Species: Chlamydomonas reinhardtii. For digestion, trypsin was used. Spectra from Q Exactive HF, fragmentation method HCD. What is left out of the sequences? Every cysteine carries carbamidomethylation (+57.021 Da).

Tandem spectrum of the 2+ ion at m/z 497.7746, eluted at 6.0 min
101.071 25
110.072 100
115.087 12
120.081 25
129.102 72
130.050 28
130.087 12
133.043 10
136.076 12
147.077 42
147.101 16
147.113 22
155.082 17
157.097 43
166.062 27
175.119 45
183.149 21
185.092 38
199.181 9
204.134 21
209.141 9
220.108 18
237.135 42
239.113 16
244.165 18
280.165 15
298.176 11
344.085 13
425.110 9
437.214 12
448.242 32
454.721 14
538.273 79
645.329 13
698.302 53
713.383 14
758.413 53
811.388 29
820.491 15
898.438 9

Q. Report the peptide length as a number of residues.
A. 9 residues long.

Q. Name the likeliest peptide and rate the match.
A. VHLRPSSAQ
Confidence: 98%

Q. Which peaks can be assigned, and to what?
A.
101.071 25 immonium Q
110.072 100 immonium H
115.087 12 unknown
120.081 25 unknown
129.102 72 unknown
130.050 28 y1-17
130.087 12 unknown
133.043 10 unknown
136.076 12 unknown
147.077 42 y1
147.101 16 unknown
147.113 22 unknown
155.082 17 unknown
157.097 43 unknown
166.062 27 unknown
175.119 45 unknown
183.149 21 unknown
185.092 38 unknown
199.181 9 unknown
204.134 21 unknown
209.141 9 a2
220.108 18 unknown
237.135 42 b2
239.113 16 unknown
244.165 18 unknown
280.165 15 unknown
298.176 11 unknown
344.085 13 unknown
425.110 9 unknown
437.214 12 unknown
448.242 32 y8^2+
454.721 14 unknown
538.273 79 unknown
645.329 13 y6
698.302 53 unknown
713.383 14 unknown
758.413 53 y7
811.388 29 unknown
820.491 15 unknown
898.438 9 unknown

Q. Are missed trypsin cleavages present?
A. There are none.

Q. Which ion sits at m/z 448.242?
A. For m/z 448.242, the assignment is y8^2+: the last 8 residues (HLRPSSAQ), charge 2+.

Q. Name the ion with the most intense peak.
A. The m/z 110.072 peak is immonium H, meaning the immonium ion of histidine.

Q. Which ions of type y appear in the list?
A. y1, y6, y7 and y8.